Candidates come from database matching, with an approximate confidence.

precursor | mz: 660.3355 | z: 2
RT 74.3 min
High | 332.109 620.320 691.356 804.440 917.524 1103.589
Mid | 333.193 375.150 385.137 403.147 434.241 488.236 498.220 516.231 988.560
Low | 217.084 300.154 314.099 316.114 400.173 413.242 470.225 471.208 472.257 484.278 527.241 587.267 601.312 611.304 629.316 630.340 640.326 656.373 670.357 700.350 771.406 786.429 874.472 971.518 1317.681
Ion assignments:
m/z 333.19: y2 +WK
m/z 434.24: y3 +T
m/z 620.32: y4 +W
m/z 691.36: y5 +A
m/z 804.44: y6 +I
m/z 917.52: y7 +L
m/z 988.56: y8 +A
m/z 1103.59: y9 +D
m/z 217.08: b2 +SE
m/z 332.11: b3 +D
m/z 403.15: b4 +A
m/z 516.23: b5 +L
m/z 629.32: b6 +I
m/z 700.35: b7 +A
m/z 786.43: y6-H2O
m/z 314.10: b3-H2O
m/z 385.14: b4-H2O
m/z 498.22: b5-H2O
m/z 611.30: b6-H2O
m/z 375.15: a4
m/z 488.24: a5
m/z 300.15: int(DAL)
m/z 316.11: int(EDA)
m/z 413.24: int(DALI)
m/z 472.26: int(IAWT)
Candidate: SEDALIAWTWK [firm]
Mods: none
Molecular formula: C62H90N14O18
Mass error: +0.5 ppm
Explained intensity: 90%
Bonds covered: 8 of 10
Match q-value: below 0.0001

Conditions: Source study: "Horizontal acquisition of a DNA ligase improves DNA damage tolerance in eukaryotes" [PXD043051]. Organism of origin: Adineta vaga. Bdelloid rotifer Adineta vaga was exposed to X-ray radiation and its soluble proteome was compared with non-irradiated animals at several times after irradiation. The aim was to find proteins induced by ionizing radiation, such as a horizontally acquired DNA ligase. Sample details: material: whole animal soluble protein extract. Digestion protease: trypsin. Instrument for these spectra: timsTOF Pro.